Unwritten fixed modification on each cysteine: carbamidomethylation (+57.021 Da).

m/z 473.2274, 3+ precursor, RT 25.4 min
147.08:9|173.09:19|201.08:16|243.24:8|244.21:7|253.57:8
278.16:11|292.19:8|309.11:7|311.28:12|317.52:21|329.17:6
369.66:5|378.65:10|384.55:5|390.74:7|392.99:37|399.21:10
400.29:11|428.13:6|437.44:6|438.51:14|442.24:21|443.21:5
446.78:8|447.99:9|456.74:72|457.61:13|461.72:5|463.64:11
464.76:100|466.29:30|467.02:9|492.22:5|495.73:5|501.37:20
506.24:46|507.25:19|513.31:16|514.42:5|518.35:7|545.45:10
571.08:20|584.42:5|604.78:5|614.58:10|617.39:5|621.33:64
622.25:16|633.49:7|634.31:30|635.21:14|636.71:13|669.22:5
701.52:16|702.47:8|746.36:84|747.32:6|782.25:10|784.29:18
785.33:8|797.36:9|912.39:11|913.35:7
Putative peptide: KAEYEYQIDMK (confidence 99%)
Modified residues: none
Chemical formula: C63H96N14O21S
Monoisotopic mass: 1416.6595 Da
Explained intensity: 48%
Bond coverage: 8 of 10
Measured neutral mass: 1416.660 Da
Order not shown by the fragments: K1-E3
Assigned peaks: 456.74 (b7++); 621.33 (b5); 506.24 (y4); 392.99 (b6++ or y3); 634.31 (y5); 317.52 (y5++); 571.08 (b9++); 507.25 (y4 13C); 784.29 (b6); 622.25 (b5 13C); 513.31 (b8++); 635.21 (y5 13C); 311.28 (b5++); 463.64 (y7++); 912.39 (b7); 278.16 (y2); 399.21 (y6++); 545.45 (y8++); 797.36 (y6); 147.08 (y1); 785.33 (b6 13C); 253.57 (y4++); 913.35 (b7 13C); 329.17 (b3); 492.22 (b4)

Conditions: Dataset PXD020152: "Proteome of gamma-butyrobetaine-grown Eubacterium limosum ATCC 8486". The sample was sourced from Eubacterium limosum. Sample conditions: strain: ATCC 8486; genome: CP019962.1; material: cells; treatment: gamma-butyrobetaine as growth substrate; dose: 50 mM; medium: defined anaerobic low salt medium. The peptides come from proteins digested with trypsin. MS/MS acquired on Orbitrap Fusion. Expect fragment mass errors of up to 0.5 m/z.